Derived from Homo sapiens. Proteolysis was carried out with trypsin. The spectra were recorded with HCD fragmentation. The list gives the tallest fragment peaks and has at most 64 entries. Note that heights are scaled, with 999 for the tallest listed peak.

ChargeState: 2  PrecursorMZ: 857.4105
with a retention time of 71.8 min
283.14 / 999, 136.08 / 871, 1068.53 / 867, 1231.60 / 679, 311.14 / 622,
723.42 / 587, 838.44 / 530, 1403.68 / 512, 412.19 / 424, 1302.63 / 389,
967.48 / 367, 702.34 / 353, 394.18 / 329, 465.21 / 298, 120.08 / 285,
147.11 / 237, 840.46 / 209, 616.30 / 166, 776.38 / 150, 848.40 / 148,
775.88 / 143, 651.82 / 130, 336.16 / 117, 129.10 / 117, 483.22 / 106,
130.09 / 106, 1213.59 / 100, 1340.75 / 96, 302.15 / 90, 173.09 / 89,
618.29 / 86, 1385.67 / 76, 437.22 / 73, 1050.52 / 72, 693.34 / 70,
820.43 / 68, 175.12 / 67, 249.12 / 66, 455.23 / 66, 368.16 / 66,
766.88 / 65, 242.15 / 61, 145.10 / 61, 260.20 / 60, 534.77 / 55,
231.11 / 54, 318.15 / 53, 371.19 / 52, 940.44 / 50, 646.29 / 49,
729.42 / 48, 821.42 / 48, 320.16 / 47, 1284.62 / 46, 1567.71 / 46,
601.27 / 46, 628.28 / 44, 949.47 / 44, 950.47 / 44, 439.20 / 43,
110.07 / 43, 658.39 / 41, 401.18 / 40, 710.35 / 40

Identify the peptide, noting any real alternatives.
YFTAYTEN[+0.9840]GRYSLK [99%]

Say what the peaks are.
120.08 = Imm-F, 129.10 = y1-H2O, 130.09 = y1-NH3, 136.08 = Imm-Y, 145.10 = internal-TA-CO, 147.11 = y1, 173.09 = internal-TA, 231.11 = internal-FT-H2O, 249.12 = internal-FT, 260.20 = y2, 283.14 = a2, 302.15 = internal-FTA-H2O, 311.14 = b2, 318.15 = internal-TAY-H2O, 320.16 = internal-FTA, 336.16 = internal-TAY, 394.18 = b3-H2O, 412.19 = b3, 455.23 = a4, 465.21 = b4-H2O, 483.22 = b4, 534.77 = y9²⁺, 616.30 = y10²⁺, 618.29 = a5, 628.28 = b5-H2O, 646.29 = b5, 651.82 = y11²⁺, 693.34 = y12-H2O²⁺, 702.34 = y12²⁺, 723.42 = y6, 766.88 = y13-H2O²⁺, 775.88 = y13²⁺, 776.38 = y13²⁺ 13C, 820.43 = y7-H2O, 821.42 = y7-NH3, 838.44 = y7, 848.40 = parent-H2O²⁺, 949.47 = y8-H2O, 950.47 = y8-H2O 13C, 967.48 = y8, 1050.52 = y9-H2O, 1068.53 = y9, 1213.59 = y10-H2O, 1231.60 = y10, 1284.62 = y11-H2O, 1302.63 = y11, 1385.67 = y12-H2O, 1403.68 = y12, 1567.71 = b13

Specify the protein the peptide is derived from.
Calcium-activated chloride channel regulator 4 (CLCA4, Q14CN2), residues 664 to 677.

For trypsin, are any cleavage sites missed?
1 altogether: after R10.

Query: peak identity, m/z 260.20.
The peak at m/z 260.20 is y2: the last 2 residues (LK), charge 1+.